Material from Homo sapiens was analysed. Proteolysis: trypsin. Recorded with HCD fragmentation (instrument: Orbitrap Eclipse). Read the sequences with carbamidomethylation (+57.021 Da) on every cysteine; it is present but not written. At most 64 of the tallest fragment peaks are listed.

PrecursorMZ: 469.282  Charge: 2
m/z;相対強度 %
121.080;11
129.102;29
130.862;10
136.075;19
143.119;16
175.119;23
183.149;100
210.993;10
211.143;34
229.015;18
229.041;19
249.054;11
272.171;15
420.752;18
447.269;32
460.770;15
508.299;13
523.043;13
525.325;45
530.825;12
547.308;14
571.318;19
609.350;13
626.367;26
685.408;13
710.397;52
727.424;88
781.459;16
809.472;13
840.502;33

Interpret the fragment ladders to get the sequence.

With m/z 469.282 and charge 2+, the precursor has a neutral mass of 936.549 Da.

From a start of water plus a proton (19.018), the y ions read from the C-terminal end:
y1 175.119: +156.101 = R
y2 272.171: +97.052 = P
y4 525.325: +253.154 = a mass that would fit P + R
y5 626.367: +101.042 = T
y6 727.424: +101.057 = T
y7 840.502: +113.078 = L/I
How far from the last y ion to MH+? 97.05 = P

So far the sequence reads PLTT<gap 253.154>PR, with masses in place of the unread parts. Each L may be isoleucine.

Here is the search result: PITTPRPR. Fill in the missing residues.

Gap 253.154 -> PR (253.154)
Total: 936.550 Da calculated, 936.549 Da from the precursor.

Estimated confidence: very strong
Peak identities:
a2 183.149
y6 727.424
y6-17 710.397
y4 525.325
b2 211.143
y7 840.502
y5 626.367
y1 175.119
y7^2 420.752
precursor-17^2 460.770
y2 272.171
y5-17 609.350
y4-17 508.299